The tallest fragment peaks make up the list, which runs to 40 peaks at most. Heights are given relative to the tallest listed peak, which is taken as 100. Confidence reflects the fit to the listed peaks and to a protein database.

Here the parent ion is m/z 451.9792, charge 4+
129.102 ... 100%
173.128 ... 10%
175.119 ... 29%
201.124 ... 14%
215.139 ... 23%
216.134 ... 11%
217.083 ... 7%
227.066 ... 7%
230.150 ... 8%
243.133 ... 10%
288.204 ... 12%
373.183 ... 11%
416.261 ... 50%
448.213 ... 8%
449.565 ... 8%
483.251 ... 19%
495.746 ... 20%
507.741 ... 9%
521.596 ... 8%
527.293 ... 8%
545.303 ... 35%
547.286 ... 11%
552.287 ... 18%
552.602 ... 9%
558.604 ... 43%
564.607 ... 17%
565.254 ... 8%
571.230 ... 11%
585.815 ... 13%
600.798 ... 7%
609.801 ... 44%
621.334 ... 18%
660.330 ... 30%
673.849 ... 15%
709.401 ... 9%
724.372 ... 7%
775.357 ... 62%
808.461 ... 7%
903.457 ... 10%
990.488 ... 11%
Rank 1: IEDTKDLSKDDEGALR - very high, 99%
Mass error: +1.5 ppm; Bonds covered: 14 of 15; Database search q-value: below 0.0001
Fragment matches:
mz,ion
175.119,y1
288.204,y2
416.261,y4
545.303,y5
660.330,y6
775.357,y7
903.457,y8
990.488,y9
495.746,y9^2+
552.287,y10^2+
609.801,y11^2+
673.849,y12^2+
449.565,y12^3+
724.372,y13^2+
483.251,y13^3+
521.596,y14^3+
564.607,y15^3+
243.133,b2
527.293,y5-H2O
600.798,y11-H2O^2+
215.139,a2
173.128,int(LS-CO)
201.124,int(LS)
216.134,int(SK)
217.083,int(DT)
230.150,int(TK)

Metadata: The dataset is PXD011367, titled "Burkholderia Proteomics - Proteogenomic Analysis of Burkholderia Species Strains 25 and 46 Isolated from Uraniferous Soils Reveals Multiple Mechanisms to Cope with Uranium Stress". Organism: Burkholderia sp. H5.7(2011). Sample conditions: strain: SRS-46; genome: SAMN08567954; material: cells; treatment: uranyl nitrate; dose: 1000 µM uranium; time: 1 day; medium: 4 M medium with 0.04% yeast extract. Peptides were generated by digestion with trypsin. Spectra were acquired on Q Exactive.